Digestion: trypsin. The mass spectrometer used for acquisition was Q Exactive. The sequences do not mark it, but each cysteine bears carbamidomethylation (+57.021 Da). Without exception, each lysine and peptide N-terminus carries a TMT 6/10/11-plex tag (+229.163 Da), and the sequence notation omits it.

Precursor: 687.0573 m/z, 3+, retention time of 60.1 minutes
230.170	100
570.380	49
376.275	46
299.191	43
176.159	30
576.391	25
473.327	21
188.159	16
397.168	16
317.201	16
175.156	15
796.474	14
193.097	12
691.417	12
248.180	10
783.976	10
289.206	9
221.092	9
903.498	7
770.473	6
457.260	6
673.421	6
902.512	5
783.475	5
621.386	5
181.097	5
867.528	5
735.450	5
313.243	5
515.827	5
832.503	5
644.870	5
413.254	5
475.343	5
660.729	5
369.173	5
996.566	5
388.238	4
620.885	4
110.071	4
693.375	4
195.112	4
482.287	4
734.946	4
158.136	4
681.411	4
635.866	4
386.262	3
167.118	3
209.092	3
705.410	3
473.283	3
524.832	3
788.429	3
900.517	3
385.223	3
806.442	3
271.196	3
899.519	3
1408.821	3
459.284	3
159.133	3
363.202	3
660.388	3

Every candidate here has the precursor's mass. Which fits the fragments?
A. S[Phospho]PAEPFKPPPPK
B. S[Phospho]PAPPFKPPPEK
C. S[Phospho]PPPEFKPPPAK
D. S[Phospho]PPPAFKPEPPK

Choice D, S[Phospho]PPPAFKPEPPK. Tally of matched b and y ions: 5 for A, 4 for B, 4 for C and 7 for D.

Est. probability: 99%
Ion assignments: 376.275 -> y1, 473.327 -> y2, 570.380 -> y3, 796.474 -> y5, 734.946 -> y9^2, 783.475 -> y10^2, 397.168 -> b1, 681.411 -> y4-H2O, 369.173 -> a1, 363.202 -> int(PPPA), 673.421 -> int(PAFK), 770.473 -> int(PPAFK), 867.528 -> int(PPPAFK), 899.519 -> int(PAFKPE), 230.170 -> whole tag, 735.450 -> y9^2 M+1, 783.976 -> y10^2 M+1, 900.517 -> int(PAFKPE) M+1